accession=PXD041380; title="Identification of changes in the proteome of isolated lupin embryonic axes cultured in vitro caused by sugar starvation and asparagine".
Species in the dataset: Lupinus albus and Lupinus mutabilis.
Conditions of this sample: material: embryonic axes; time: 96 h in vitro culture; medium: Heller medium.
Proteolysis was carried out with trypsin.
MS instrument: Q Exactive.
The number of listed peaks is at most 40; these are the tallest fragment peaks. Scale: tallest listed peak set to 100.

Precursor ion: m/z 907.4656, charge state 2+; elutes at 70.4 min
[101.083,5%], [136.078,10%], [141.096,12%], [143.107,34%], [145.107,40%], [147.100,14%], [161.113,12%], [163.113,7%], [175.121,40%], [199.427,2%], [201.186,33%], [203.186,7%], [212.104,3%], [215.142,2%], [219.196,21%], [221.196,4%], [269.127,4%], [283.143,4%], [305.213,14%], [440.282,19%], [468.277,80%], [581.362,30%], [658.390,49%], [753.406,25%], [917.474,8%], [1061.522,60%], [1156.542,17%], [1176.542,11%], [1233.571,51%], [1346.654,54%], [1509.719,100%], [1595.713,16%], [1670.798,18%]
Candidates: {"[iTRAQ8plex]-YIGDGSGSDLQLER": "near certain, 99%"}
Mods: an iTRAQ 8-plex tag on the N-terminus
Chemical formula: C70[13C]7H124N21[15N]O28
Calculated monoisotopic mass: 1812.9161 Da
Bond coverage: 7 of 13
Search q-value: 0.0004
Observed mass: 1812.917 Da
Residues the ladder does not order: G5-S6, G7-D9, L10-E13
Annotated peaks: 468.277 b_1 | 1061.522 y_10 | 1346.654 y_13 | 1233.571 y_12 | 658.390 y_5 | 175.121 y_1 | 581.362 b_2 | 753.406 b_4 | 440.282 a_1 | 1156.542 b_9 | 305.213 intact tag | 1176.542 y_11 | 136.078 immonium Y | 917.474 y_8